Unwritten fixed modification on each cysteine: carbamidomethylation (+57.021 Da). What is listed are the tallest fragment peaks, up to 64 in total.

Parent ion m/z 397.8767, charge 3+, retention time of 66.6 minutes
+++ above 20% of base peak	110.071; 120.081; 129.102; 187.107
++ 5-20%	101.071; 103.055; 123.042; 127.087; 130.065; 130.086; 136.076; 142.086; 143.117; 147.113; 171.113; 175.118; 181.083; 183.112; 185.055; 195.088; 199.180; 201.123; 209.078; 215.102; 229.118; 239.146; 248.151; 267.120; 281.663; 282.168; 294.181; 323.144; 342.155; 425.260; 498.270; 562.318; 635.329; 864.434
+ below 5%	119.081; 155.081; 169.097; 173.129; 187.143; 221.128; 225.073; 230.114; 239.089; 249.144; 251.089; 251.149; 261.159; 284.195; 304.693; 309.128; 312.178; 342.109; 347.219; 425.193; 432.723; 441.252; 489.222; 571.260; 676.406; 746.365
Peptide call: IDVTQHGFFK [firm, 99%]
Elemental formula: C56H82N14O15; Calculated monoisotopic mass: 1190.6084 Da; Error: -0.1 ppm; Bonds covered: 7 of 9; Precursor neutral mass: 1190.608 Da; Peptide ends: one end was not made by the enzyme
Ion assignments:
mz,ion
101.071,imm. Q
110.071,imm. H
120.081,imm. F
129.102,y1-H2O
130.086,y1-NH3
147.113,y1
201.123,a2
221.128,y3++
229.118,b2
294.181,y2
323.144,int. QHG
342.155,int. HGF
432.723,y7++
441.252,y3
489.222,int. HGFF
498.270,y4
635.329,y5
746.365,y6-NH3
864.434,y7

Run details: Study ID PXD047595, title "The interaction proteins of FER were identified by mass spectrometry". Source species: Arabidopsis thaliana. Conditions of this sample: genotype: FER-GFP transgenic; treatment: FER-GFP pull-down. The protease here was trypsin. The instrument was Q Exactive Plus, and the fragmentation method was HCD.